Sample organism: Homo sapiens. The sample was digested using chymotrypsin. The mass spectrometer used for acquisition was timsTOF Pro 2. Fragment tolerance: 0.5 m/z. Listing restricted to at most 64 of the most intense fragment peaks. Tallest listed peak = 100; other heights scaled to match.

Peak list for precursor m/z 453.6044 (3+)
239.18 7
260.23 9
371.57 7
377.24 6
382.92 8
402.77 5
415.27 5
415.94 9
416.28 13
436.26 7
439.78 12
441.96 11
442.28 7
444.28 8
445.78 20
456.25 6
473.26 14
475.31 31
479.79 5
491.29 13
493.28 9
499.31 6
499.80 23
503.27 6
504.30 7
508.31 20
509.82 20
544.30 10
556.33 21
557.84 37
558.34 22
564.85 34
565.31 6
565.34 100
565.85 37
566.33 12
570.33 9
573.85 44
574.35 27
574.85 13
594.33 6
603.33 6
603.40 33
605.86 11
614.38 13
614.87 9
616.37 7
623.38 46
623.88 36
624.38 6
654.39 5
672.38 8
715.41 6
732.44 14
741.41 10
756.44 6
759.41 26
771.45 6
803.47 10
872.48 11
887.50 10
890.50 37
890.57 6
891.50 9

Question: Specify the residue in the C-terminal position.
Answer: Leucine or isoleucine (L/I)

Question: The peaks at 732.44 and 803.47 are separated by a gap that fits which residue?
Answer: Here the gap is 71.03, a match for alanine (A) with its residue mass of 71.04.

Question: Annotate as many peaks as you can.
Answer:
260.23,y2
475.31,y4
603.40,y5
732.44,y6
803.47,y7
890.50,y8
445.78,y8++
509.82,y9++
573.85,y10++
623.38,y11++
556.33,b5
756.44,b7
715.41,y6-NH3
872.48,y8-H2O
614.38,b11++ or y11-H2O++

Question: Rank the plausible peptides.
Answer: LVQKSAEKSQKL [0.99]

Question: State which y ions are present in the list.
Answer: y2, y4, y5, y6, y7, y8, y9, y10 and y11.

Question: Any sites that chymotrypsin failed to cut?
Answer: Yes, 1; the enzyme did not cut after L1.